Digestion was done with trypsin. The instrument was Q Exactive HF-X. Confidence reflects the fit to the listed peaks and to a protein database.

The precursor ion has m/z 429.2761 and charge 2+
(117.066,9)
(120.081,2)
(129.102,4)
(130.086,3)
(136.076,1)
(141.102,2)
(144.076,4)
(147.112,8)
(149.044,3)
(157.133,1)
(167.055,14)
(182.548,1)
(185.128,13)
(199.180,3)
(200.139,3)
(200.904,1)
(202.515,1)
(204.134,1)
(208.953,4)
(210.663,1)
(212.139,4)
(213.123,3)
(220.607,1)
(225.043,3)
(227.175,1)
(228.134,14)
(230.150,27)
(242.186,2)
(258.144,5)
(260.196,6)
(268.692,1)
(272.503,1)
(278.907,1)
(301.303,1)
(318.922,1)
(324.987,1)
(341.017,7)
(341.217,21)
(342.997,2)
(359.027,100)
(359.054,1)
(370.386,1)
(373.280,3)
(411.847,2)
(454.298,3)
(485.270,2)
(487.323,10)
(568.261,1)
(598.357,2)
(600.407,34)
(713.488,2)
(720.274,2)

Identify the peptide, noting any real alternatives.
{"[Carbamidomethyl]-SIINLIK": "90%"}

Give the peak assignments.
147.112: y1
260.196: y2
373.280: y3
487.323: y4
600.407: y5
713.488: y6
258.144: b2
485.270: b4
598.357: b5
129.102: y1-18
130.086: y1-17
242.186: y2-18
117.066: a1
230.150: a2
341.217: internal-IIN
454.298: internal-IINL

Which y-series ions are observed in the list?
y1, y2, y3, y4, y5 and y6.